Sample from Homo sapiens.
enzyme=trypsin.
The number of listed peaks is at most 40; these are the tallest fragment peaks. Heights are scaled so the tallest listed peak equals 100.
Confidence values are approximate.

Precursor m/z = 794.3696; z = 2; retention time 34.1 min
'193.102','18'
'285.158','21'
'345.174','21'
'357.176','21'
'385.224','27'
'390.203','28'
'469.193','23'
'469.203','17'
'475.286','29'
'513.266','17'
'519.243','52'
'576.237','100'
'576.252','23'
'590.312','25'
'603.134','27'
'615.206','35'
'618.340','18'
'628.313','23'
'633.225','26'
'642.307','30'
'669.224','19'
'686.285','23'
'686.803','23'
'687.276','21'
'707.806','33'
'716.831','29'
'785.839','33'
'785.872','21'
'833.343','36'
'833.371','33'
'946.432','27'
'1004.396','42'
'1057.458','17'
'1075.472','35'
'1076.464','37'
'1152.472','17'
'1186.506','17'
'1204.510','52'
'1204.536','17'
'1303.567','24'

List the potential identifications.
{"GVQVEEIY(ph)DLQSK": "99%"}

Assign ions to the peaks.
y4 (475.29); y5 (590.31); y6 (833.34); y7 (946.43); y8 (1075.47); y9 (1204.51); y10 (1303.57); b3 (285.16); b5 (513.27); b6 (642.31); y3-NH3 (345.17); y8-H2O (1057.46); y9-H2O (1186.51); y11-NH3(2+) (707.81); internal-QVE (357.18); internal-EEIY(ph) (615.21)

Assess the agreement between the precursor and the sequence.
Using the theoretical m/z of 794.3687, one obtains an error of +1.1 ppm.

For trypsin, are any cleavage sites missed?
None.